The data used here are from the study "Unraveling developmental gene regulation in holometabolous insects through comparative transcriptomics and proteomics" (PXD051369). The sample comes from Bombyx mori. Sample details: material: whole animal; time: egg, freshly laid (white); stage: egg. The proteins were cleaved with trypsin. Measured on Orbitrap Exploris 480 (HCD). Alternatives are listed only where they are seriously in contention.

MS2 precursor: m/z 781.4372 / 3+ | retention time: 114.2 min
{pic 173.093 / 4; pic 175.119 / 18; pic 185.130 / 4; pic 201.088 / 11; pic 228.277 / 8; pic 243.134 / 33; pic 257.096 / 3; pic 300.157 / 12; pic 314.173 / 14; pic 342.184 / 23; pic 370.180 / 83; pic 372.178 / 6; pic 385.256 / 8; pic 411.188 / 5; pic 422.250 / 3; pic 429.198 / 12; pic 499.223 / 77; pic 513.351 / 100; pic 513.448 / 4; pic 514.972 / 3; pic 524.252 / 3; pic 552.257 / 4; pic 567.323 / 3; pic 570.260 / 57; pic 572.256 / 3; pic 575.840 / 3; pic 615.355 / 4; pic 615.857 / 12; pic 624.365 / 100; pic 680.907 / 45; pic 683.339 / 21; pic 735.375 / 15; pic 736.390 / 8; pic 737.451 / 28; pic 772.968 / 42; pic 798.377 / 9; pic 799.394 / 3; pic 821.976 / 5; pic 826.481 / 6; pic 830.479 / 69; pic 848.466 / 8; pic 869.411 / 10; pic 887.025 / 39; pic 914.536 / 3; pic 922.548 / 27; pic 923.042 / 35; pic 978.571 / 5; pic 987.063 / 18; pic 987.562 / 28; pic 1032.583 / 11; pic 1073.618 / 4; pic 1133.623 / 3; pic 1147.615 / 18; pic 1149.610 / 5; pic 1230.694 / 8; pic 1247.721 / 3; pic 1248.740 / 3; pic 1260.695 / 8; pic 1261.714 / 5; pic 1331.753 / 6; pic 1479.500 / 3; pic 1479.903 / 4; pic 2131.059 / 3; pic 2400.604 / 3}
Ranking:
1. C(+39.99)LIEALDAILPPARPTDKPLR 0.75
Precursor neutral mass: 2341.290 Da
Peak identities:
- y4, 513.351
- y11++, 624.365
- b3, 370.180
- b4, 499.223
- y15++, 830.479
- b5, 570.260
- y12++, 680.907
- y14++, 772.968
- y16++, 887.025
- y17++ isotope, 923.042
- internal IE, 243.134
- y18++ isotope, 987.562
- y13++, 737.451
- y17++, 922.548
- a3, 342.184
- b6, 683.339
- y1, 175.119
- y18++, 987.063
- internal IEA, 314.173
- y11-NH3++, 615.857
- internal EALD, 429.198
- internal ALD, 300.157
- internal EA, 201.088
- b8, 869.411
- b7, 798.377
- y3, 385.256
- y11-NH3, 1230.694
- y7, 826.481
- y15-NH3++, 821.976
- internal AL, 185.130
- internal EA-CO, 173.093
- y11-H2O++, 615.355
- y10-NH3++, 567.323
- internal PPAR, 422.250
- y10++, 575.840
- y11, 1247.721
- b2, 257.096